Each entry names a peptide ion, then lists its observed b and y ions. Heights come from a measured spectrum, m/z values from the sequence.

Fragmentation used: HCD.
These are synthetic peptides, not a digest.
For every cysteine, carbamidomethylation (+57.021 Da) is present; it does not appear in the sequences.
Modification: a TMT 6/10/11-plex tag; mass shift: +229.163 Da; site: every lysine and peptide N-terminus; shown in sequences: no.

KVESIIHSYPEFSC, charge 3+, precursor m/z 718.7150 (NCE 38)
	179.05[0.500] y(1)
	266.08[0.290] y(2)
	294.22[0.030] b(1)++
	343.75[0.010] b(2)++
	408.27[0.100] b(3)++
	413.15[0.070] y(3)
	451.79[0.240] b(4)++
	508.33[0.730] b(5)++
	564.87[1.000] b(6)++
	587.43[0.050] b(1)
	633.40[0.330] b(7)++
	639.24[0.100] y(5)
	676.92[0.220] b(8)++
	686.50[0.020] b(2)
	758.45[0.040] b(9)++
	815.54[0.050] b(3)
	871.50[0.020] b(11)++
	902.57[0.090] b(4)
	1015.66[0.180] b(5)
	1128.74[0.190] b(6)

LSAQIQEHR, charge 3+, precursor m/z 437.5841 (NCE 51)
	156.59[0.050] y(2)++
	175.12[1.000] y(1)
	312.18[0.280] y(2)
	343.25[0.770] b(1)
	430.29[0.990] b(2)
	441.22[0.060] y(3)
	501.32[0.290] b(3)
	569.28[0.040] y(4)
	629.38[0.110] b(4)
	682.36[0.010] y(5)

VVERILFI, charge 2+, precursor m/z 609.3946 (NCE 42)
	132.10[0.132] y(1)
	279.17[0.509] y(2)
	329.24[0.585] b(1)
	357.23[1.000] b(4)++
	413.77[0.264] b(5)++
	428.31[0.679] b(2)
	470.31[0.302] b(6)++
	543.85[0.132] b(7)++
	557.35[0.509] b(3)
	661.44[0.302] y(5)
	713.45[0.076] b(4)
	790.48[0.076] y(6)
	889.55[0.321] y(7)